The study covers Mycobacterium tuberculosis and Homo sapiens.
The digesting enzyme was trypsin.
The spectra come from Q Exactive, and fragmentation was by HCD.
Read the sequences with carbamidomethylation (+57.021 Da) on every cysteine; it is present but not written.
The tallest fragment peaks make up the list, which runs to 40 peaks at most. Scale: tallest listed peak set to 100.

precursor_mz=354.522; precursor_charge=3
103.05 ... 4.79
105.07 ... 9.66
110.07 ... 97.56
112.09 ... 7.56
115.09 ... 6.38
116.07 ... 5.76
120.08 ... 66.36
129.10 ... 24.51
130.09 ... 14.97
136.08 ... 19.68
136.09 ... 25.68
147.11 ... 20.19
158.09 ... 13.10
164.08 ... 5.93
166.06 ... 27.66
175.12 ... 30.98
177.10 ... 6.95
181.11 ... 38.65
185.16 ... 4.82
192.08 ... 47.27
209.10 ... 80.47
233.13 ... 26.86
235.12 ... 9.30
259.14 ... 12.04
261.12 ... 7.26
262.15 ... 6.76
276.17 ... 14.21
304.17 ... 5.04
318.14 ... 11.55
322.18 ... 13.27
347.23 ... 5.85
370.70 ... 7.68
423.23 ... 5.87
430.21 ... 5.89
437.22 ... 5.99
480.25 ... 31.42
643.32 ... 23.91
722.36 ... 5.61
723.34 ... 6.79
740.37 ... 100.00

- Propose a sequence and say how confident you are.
  LAHPYGFTR
P(correct): 0.99

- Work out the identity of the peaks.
  110.07 imm H, 112.09 imm R-NH3, 120.08 imm F, 136.08 imm Y, 158.09 y1-NH3+, 175.12 y1+, 181.11 internal AH-CO, 209.10 internal AH, 233.13 internal PY-CO, 235.12 internal HP, 259.14 y2-NH3+, 261.12 internal PY, 276.17 y2+, 304.17 b3-H2O+, 318.14 internal PYG, 322.18 b3+, 423.23 y3+, 430.21 y7-H2O++, 480.25 y4+, 643.32 y5+, 722.36 y6-H2O+, 723.34 y6-NH3+, 740.37 y6+